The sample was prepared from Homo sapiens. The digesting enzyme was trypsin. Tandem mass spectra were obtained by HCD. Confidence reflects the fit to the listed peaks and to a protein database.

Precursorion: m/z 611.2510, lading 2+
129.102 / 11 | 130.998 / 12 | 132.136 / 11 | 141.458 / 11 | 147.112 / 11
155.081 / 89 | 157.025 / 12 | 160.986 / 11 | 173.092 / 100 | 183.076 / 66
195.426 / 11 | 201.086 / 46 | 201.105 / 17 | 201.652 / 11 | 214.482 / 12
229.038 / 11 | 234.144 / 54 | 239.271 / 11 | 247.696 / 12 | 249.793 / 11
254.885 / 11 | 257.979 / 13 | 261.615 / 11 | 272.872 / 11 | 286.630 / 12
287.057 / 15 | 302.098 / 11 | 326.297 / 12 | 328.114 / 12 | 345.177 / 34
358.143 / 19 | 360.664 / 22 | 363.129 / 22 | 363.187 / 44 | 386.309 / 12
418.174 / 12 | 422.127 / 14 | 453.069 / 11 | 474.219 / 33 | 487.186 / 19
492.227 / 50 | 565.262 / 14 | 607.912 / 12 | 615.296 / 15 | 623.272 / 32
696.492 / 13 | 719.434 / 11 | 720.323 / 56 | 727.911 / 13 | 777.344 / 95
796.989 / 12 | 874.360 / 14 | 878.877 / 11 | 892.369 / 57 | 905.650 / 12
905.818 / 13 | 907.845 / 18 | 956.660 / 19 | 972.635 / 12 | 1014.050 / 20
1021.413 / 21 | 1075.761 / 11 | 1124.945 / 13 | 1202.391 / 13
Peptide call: EAEDGPMEESK
Confidence: very strong, 99%
Other contenders: n/a
Mods: none
Molecular formula: C48H76N12O23S
Monoisotopic mass: 1220.4867 Da
Bonds covered: 9 of 10
Protein: Troponin T, cardiac muscle (TNNT2, P45379)
Residues whose order the peaks leave open: E1-A2
Interpreted peaks:
129.102 / 11 y(1)-H2O | 130.998 / 12 ? | 132.136 / 11 ? | 141.458 / 11 ? | 147.112 / 11 y(1)
155.081 / 89 int GP | 157.025 / 12 ? | 160.986 / 11 ? | 173.092 / 100 a(2) | 183.076 / 66 b(2)-H2O
195.426 / 11 ? | 201.086 / 46 b(2) | 201.105 / 17 ? | 201.652 / 11 ? | 214.482 / 12 ?
229.038 / 11 ? | 234.144 / 54 y(2) | 239.271 / 11 ? | 247.696 / 12 ? | 249.793 / 11 ?
254.885 / 11 ? | 257.979 / 13 ? | 261.615 / 11 ? | 272.872 / 11 ? | 286.630 / 12 ?
287.057 / 15 ? | 302.098 / 11 int EDG | 326.297 / 12 ? | 328.114 / 12 ? | 345.177 / 34 y(3)-H2O
358.143 / 19 int PME | 360.664 / 22 y(6)²⁺ | 363.129 / 22 ? | 363.187 / 44 y(3) | 386.309 / 12 ?
418.174 / 12 ? | 422.127 / 14 ? | 453.069 / 11 ? | 474.219 / 33 y(4)-H2O | 487.186 / 19 int PMEE
492.227 / 50 y(4) | 565.262 / 14 ? | 607.912 / 12 ? | 615.296 / 15 ? | 623.272 / 32 y(5)
696.492 / 13 ? | 719.434 / 11 ? | 720.323 / 56 y(6) | 727.911 / 13 ? | 777.344 / 95 y(7)
796.989 / 12 ? | 874.360 / 14 y(8)-H2O | 878.877 / 11 ? | 892.369 / 57 y(8) | 905.650 / 12 ?
905.818 / 13 ? | 907.845 / 18 ? | 956.660 / 19 ? | 972.635 / 12 ? | 1014.050 / 20 ?
1021.413 / 21 y(9) | 1075.761 / 11 ? | 1124.945 / 13 ? | 1202.391 / 13 ?